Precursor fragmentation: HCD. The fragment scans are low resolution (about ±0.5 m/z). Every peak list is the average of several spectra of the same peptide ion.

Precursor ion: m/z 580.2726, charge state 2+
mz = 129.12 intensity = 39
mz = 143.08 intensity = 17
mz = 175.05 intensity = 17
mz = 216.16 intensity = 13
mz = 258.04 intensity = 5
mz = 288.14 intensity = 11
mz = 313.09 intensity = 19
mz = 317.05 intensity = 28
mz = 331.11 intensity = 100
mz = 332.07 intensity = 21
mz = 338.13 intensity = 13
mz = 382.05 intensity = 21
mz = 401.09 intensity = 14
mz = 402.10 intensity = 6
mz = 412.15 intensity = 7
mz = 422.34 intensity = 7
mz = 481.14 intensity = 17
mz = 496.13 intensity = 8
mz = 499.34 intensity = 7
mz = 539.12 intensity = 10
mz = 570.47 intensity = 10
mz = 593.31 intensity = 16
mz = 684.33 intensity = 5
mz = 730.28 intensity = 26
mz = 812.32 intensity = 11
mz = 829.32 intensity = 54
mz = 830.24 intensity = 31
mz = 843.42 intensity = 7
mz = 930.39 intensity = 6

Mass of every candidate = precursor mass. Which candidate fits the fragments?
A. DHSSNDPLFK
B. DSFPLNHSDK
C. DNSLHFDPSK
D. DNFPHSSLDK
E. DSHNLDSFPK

It is C, DNSLHFDPSK. b and y ions that find a matching peak: 0 for A, 0 for B, 8 for C, 1 for D and 1 for E.

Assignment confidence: secure
Fragment matches:
331.11,y3
593.31,y5
730.28,y6
843.42,y7
422.34,y7²⁺
930.39,y8
317.05,b3
829.32,b7
129.12,y1-H2O
216.16,y2-H2O
313.09,y3-H2O
288.14,y5-H2O²⁺
412.15,b4-H2O
812.32,b7-NH3
830.24,b7+i